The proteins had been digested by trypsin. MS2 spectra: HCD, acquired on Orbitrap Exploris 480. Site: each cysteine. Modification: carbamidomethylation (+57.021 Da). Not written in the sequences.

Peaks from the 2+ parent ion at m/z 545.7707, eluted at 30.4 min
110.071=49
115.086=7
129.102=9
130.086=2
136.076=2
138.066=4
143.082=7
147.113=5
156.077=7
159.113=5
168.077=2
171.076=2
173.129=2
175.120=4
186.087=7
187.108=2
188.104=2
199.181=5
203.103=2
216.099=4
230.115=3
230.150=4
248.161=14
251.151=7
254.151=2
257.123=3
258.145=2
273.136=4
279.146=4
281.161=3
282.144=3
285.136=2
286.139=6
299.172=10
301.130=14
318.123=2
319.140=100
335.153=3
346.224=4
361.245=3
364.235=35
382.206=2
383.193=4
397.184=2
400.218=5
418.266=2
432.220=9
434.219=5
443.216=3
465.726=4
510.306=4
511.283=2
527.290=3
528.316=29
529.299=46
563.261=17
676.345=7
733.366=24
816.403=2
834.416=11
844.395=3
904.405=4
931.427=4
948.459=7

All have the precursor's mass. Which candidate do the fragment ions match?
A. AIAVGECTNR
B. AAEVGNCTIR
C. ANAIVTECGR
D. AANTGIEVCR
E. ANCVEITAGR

D; AANTGIEVCR.

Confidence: 99%
Peak assignments:
mz,ion
175.120,y1
335.153,y2
434.219,y3
563.261,y4
676.345,y5
733.366,y6
834.416,y7
948.459,y8
143.082,b2
257.123,b3
318.123,y2-NH3
816.403,y7-H2O
931.427,y8-NH3
465.726,y8-H2O 2+
397.184,b5-H2O
115.086,a2